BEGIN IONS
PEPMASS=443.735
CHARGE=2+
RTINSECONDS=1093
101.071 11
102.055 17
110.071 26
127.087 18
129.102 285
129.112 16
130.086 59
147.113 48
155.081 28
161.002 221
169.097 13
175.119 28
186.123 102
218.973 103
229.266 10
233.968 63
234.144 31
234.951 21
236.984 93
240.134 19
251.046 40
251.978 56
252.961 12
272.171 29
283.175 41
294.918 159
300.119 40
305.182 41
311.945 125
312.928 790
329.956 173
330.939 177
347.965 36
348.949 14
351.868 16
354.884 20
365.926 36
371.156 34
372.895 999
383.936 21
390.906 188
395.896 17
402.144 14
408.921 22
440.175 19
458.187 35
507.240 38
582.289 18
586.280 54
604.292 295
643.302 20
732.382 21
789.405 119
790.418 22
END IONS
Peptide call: PGKPSDASK 0.99
Mods: none
Chemical formula: C37H63N11O14
Monoisotopic mass: 885.4556 Da
Matched intensity: 22%
Bonds covered: 7 of 8
Organism: Mus musculus
Measured neutral mass: 885.455 Da
Peptide ends: one end was not made by the enzyme
Order not fixed by the main ion series: S5-D6
Annotation: 127.087: a2, 129.102: y1-H2O, 130.086: y1-NH3, 147.113: y1, 155.081: b2, 234.144: y2, 283.175: b3, 305.182: y3, 507.240: y5, 582.289: b6, 586.280: y6-H2O, 604.292: y6, 732.382: y7, 789.405: y8

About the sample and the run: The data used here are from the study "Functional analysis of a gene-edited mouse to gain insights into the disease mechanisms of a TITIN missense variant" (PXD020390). The biological source of the sample is Mus musculus. Digestion of the proteins employed trypsin. Instrument used: Q Exactive.